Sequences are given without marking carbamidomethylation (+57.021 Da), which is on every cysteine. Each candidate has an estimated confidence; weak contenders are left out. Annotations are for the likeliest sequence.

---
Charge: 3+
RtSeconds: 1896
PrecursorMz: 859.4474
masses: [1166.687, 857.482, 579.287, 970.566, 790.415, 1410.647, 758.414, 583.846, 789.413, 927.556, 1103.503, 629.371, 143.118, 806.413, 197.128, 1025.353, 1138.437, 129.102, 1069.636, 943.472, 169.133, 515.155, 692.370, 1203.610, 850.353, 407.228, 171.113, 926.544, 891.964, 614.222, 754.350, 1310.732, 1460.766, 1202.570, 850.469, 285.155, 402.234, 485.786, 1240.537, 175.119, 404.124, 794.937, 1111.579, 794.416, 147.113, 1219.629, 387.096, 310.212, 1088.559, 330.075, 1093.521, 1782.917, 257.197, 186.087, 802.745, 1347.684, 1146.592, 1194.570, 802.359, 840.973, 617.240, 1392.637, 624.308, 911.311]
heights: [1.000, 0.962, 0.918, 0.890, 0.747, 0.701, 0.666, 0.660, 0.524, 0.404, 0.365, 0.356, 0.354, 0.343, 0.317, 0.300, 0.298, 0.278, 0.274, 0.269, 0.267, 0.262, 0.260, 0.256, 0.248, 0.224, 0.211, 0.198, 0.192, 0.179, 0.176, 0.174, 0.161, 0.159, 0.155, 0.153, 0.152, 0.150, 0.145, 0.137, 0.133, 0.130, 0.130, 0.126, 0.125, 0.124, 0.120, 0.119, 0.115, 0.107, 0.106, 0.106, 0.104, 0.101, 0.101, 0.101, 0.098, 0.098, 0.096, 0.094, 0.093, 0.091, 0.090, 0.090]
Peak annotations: 147.11 -> y1; 402.23 -> y4; 629.37 -> y6; 758.41 -> y7; 857.48 -> y8; 970.57 -> y9; 485.79 -> y9^2; 1069.64 -> y10; 1166.69 -> y11; 583.85 -> y11^2; 1782.92 -> y17; 891.96 -> y17^2; 1146.59 -> y23^2; 1203.61 -> y24^2; 802.75 -> y24^3; 171.11 -> b2; 285.16 -> b3; 794.42 -> b9; 1093.52 -> b12; 1194.57 -> b13; 1410.65 -> b15; 754.35 -> b16^2; 129.10 -> y1-H2O; 1392.64 -> b15-H2O; 143.12 -> a2; 169.13 -> internal PV-CO; 186.09 -> internal NA; 197.13 -> internal PV; 310.21 -> internal PVL; 617.24 -> internal PSDTSE
Plausible peptides:
  AVNAN(-17.03)GVGKPSDTSEPVLVEARPGTK (0.70)
Observed mass: 2575.320 Da

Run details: The sample comes from Homo sapiens. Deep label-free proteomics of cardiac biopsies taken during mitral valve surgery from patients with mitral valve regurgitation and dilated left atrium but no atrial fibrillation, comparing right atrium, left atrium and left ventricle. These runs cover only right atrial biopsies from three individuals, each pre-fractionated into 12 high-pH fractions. Sample conditions: material: right atrium biopsy; clinical group: mitral valve regurgitation; fraction: 4. Digested with trypsin. Instrument used: Q Exactive. Fragmentation used: HCD.